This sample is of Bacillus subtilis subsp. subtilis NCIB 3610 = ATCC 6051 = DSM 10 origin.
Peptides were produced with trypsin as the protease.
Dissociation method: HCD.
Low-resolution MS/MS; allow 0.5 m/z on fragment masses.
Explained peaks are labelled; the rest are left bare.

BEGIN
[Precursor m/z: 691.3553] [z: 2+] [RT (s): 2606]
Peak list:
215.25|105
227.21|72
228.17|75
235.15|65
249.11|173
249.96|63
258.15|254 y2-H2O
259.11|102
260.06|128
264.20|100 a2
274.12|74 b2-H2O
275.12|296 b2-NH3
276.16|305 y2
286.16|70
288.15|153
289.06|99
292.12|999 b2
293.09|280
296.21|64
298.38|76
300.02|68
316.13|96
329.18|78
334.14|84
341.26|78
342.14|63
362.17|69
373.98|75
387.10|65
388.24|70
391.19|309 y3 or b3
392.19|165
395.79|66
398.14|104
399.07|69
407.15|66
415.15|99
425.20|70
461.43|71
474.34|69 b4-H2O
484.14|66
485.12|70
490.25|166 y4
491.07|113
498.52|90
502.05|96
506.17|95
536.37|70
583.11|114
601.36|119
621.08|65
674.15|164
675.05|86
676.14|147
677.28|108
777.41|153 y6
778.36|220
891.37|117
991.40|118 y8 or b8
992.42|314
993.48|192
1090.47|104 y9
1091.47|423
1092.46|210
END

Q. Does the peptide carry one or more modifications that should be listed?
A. None to report.

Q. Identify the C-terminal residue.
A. Lysine, K.

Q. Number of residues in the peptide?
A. Length: 11 residues.

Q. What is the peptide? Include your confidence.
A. YQVTITWVDEK [very high]

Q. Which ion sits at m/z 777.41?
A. Peak m/z 777.41 -> y6: the last 6 residues (TWVDEK), charge 1+.